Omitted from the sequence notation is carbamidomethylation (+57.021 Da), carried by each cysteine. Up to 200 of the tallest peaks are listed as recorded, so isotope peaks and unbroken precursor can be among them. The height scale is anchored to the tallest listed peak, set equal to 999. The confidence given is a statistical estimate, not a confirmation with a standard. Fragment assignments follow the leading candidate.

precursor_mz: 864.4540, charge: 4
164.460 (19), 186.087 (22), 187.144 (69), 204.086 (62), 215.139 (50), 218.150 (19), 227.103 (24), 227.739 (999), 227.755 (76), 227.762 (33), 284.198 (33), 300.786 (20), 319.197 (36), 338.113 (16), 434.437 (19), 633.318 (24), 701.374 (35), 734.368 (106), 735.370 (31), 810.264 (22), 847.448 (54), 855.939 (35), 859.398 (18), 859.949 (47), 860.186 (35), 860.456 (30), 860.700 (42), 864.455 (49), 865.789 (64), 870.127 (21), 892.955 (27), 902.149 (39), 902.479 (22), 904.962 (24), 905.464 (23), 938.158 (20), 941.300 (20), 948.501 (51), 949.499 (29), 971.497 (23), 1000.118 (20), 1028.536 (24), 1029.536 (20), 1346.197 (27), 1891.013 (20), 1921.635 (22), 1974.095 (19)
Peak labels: 187.144 (a2), 215.139 (b2), 218.150 (y2), 319.197 (y3), 633.318 (y6), 734.368 (y7), 735.370 (y7 iso1), 847.448 (y8), 859.949 (p-H2O++++), 864.455 (p++++), 948.501 (y9), 949.499 (y9 iso1), 971.497 (y18++)
Putative IDs:
* TLANLNPESSLFIIASKTFTTQETITNAETAK	90%
PTMs: none
Molecular formula: C152H248N38O53
Calculated monoisotopic mass: 3453.7879 Da
Share of listed intensity explained: 23%
Observed mass: 3453.787 Da

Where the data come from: Cleavage enzyme: trypsin. Fragmentation used: HCD.